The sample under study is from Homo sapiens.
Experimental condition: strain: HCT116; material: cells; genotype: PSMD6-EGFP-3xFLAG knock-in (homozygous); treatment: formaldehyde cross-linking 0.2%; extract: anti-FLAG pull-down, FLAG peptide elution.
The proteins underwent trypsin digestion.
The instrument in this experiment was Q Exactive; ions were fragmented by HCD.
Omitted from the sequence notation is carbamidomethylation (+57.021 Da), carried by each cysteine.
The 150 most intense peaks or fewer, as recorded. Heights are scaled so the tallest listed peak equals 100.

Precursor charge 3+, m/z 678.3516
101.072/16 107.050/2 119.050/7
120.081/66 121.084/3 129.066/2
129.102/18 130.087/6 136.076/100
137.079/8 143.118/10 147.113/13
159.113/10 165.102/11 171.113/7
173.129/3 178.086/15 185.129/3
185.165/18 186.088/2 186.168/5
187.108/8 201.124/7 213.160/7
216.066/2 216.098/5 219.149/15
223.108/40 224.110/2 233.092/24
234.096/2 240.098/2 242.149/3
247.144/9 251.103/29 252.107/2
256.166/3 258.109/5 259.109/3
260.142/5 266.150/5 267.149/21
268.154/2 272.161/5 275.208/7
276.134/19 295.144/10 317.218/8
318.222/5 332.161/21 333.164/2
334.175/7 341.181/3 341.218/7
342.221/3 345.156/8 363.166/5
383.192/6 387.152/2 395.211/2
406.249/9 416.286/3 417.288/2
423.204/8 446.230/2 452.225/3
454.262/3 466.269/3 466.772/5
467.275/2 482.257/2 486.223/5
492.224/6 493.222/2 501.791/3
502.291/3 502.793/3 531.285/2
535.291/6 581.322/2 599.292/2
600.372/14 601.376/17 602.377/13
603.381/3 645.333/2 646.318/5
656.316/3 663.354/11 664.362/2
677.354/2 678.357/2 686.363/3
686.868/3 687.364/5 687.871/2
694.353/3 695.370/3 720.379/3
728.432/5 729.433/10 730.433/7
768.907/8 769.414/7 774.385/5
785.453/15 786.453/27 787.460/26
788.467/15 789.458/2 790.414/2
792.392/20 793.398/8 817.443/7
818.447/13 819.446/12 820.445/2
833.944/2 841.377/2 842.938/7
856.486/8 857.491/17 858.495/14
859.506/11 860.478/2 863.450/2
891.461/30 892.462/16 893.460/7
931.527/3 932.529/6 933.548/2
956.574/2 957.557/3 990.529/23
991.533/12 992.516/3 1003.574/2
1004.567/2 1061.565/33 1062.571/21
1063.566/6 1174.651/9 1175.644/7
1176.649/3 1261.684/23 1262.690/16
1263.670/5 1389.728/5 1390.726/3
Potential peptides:
1. YSVFFQSLAVVEQEMKK (prob. 99%)
Modifications: none
Precursor mass error: -0.5 ppm
Intensity explained: 64%
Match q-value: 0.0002
Organism: Homo sapiens
Observed mass: 2032.033 Da
Stretches of unproven order: Y1-S2, V3-F4
Matched peaks:
- imm Y, 136.076
- imm F, 120.081
- a2, 223.108
- y9, 1061.565
- y7, 891.461
- b2, 251.103
- b2-H2O, 233.092
- y8, 990.529
- y11, 1261.684
- int(FF-CO), 267.149
- b3-H2O, 332.161
- y9+i, 1062.571
- y6, 792.392
- int(FQ), 276.134
- y1-H2O, 129.102
- y11+i, 1262.690
- imm Q, 101.072
- y7+i, 892.462
- int(VF-CO), 219.149
- y1, 147.113
- y8+i, 991.533
- y5, 663.354
- int(SV-CO), 159.113
- int(FF), 295.144
- int(AV-CO), 143.118
- y10, 1174.651
- int(VF), 247.144
- y3, 406.249
- int(SV), 187.108
- y13^2, 768.907
- y6+i, 793.398
- int(FQS-H2O), 345.156
- int(FFQ), 423.204
- imm Y+i, 137.079
- y10+i, 1175.644
- int(AV), 171.113
- int(SVF), 334.175
- y13^2+i, 769.414
- y7+2i, 893.460
- y2, 275.208
- int(SL), 201.124
- y9+2i, 1063.566
- y1-NH3, 130.087
- y4, 535.291
- int(EQ), 258.109
- int(SLA), 272.161
- int(VEQE), 486.223
- int(FQS), 363.166
- int(MK), 260.142
- int(QS), 216.098
- y6-H2O, 774.385
- y5-NH3, 646.318
- y12^2, 695.370
- int(LA), 185.129
- y12-H2O^2, 686.363
- imm F+i, 121.084
- y10+2i, 1176.649
- y12-H2O^2+i, 686.868
- int(SL-CO), 173.129
- int(FF-CO)+i, 268.154
- b3-H2O+i, 333.164
- b2+i, 252.107
- y9^2, 531.285
- y5+i, 664.362
- b2-H2O+i, 234.096
- p^3, 678.357
- y5-H2O, 645.333
- a2+i, 224.110
- int(EQE), 387.152
- int(EQ-H2O), 240.098
- y7^2, 446.230